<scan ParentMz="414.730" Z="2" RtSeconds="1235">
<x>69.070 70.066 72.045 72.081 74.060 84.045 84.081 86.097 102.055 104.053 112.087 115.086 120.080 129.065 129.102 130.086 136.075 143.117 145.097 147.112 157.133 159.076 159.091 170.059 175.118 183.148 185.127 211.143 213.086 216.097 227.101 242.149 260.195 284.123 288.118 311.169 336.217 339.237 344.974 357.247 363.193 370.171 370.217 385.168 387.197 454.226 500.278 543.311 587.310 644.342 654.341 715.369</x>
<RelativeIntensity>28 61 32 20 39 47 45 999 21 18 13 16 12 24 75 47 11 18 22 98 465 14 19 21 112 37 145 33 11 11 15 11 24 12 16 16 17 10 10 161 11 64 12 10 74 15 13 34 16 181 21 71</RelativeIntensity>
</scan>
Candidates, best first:
1. IAGSIPDR	very strong, 99%
Modifications: none | Chemical formula: C35H61N11O12 | Bond coverage: 6 of 7 | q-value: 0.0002 | Protein match: Ferredoxin--NAD(+) reductase (NITMOv2_1384, A0A0K2GA10) | Location: 466-473 | Organism: Nitrospira moscoviensis | Measured neutral mass: 827.445 Da
Fragment matches:
y1+: 175.118
y3+: 387.197
y4+: 500.278
y5+: 587.310
y7+: 715.369
b2+: 185.127
b3+: 242.149
b7+: 654.341
y3-NH3+: 370.171
b4-H2O+: 311.169
a2+: 157.133
int. AG: 129.065
int. IP-CO: 183.148
int. IP: 211.143
int. PD: 213.086
int. AGS: 216.097
imm(P): 70.066
imm(L/I): 86.097
imm(R-NH3): 112.087

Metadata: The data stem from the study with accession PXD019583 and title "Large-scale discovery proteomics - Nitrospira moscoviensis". The sample was sourced from Nitrospira moscoviensis. Recorded for this sample: run type: fraction series; strain: M-1; genome: NZ_CP011801.1; material: cells; medium: NOB mineral salts medium with nitrite; setting: membrane bioreactor, steady state; extract: soluble protein fraction, high pH reversed-phase fractionated; fraction: high pH fraction 2. Enzymatic digestion was performed using trypsin. Spectrometer: Q Exactive.